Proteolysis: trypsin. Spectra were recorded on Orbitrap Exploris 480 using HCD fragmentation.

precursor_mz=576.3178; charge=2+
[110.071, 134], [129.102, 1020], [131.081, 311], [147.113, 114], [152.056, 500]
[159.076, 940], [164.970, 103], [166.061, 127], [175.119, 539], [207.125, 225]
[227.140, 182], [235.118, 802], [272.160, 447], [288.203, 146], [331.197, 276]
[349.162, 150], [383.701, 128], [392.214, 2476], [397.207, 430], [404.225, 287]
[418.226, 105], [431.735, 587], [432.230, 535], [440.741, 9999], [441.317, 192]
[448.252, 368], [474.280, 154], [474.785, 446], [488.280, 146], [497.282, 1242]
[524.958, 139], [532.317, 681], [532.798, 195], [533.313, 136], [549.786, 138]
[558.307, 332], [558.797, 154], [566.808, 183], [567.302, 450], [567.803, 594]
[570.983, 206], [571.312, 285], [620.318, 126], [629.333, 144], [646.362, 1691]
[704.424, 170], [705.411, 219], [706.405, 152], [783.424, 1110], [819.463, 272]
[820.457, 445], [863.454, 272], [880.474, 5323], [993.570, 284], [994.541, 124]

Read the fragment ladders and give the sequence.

The uncharged mass of the precursor at m/z 576.3178 (2+) is 1150.621 Da.

With water plus a proton (19.018) as the starting point, the y ladder from the C-terminus reads:
y1 175.119: +156.101 = R
y3 404.225: +229.106 = a gap that may be Q + T (this step gives no order)
y4 532.317: +128.092 = K
y5 646.362: +114.045 = N
y6 783.424: +137.062 = H
y7 880.474: +97.050 = P
From: last y ion; to: whole peptide (MH+); difference: 271.15 = an open gap

Here is the b series, read from the N-terminus and starting from a proton (1.007):
b2 159.076: +158.069 = a gap that may be A + S, or G + T (this step gives no order)
b3 272.160: +113.084 = L/I
b 620.318: +348.158 = an open gap

Sequence with mass gaps: {158.069}LPHNK{229.106}R. Read L as L or I.

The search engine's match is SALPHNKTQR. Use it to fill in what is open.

158.069: SA, 158.069 by calculation
229.106: TQ, 229.106 by calculation
Peptide mass: 1150.621 Da (calculated).

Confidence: very strong, 99%
Peak annotations: 175.119 = y1 +R, 404.225 = y3 +TQ, 532.317 = y4 +K, 646.362 = y5 +N, 783.424 = y6 +H, 392.214 = y6^2, 880.474 = y7 +P, 440.741 = y7^2, 497.282 = y8^2 +L, 532.798 = y9^2 +A, 159.076 = b2 +SA, 272.160 = b3 +L, 620.318 = b6 +PHN, 629.333 = y5-NH3, 383.701 = y6-NH3^2, 863.454 = y7-NH3, 431.735 = y7-H2O^2, 432.230 = y7-NH3^2, 488.280 = y8-H2O^2, 131.081 = a2, 567.803 = parent-NH3^2, 207.125 = PH-CO internal, 235.118 = PH internal, 349.162 = PHN internal, 110.071 = immonium H